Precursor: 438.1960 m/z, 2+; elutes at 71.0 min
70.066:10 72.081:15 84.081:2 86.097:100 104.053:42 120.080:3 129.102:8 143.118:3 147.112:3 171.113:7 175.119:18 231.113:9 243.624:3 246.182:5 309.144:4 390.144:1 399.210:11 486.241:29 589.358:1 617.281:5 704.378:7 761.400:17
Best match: [Gln->pyro-Glu]-QFMSSHR - 95%
Molecular formula: C37H54N12O11S
Theoretical neutral mass: 874.3756 Da
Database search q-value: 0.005
Source protein: Arginine/ornithine transport ATP-binding protein AotP (aotP, Q88R51)
Species: Pseudomonas putida
Precursor neutral mass: 874.377 Da
Fragment ions:
104.05 → M immonium
486.24 → y4
175.12 → y1
399.21 → y3
231.11 → a2
617.28 → y5
309.14 → y5^2+
120.08 → F immonium
243.62 → y4^2+
390.14 → b3

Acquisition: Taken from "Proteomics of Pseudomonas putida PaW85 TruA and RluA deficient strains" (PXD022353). The sample was taken from Pseudomonas putida KT2440. Recorded for this sample: strain: PaW85 (KT2440 isogenic); material: whole cells; genotype: truA deletion; medium: M9 glucose + casamino acids; time: mid-log phase. Enzyme: trypsin. Which instrument? LTQ Orbitrap XL.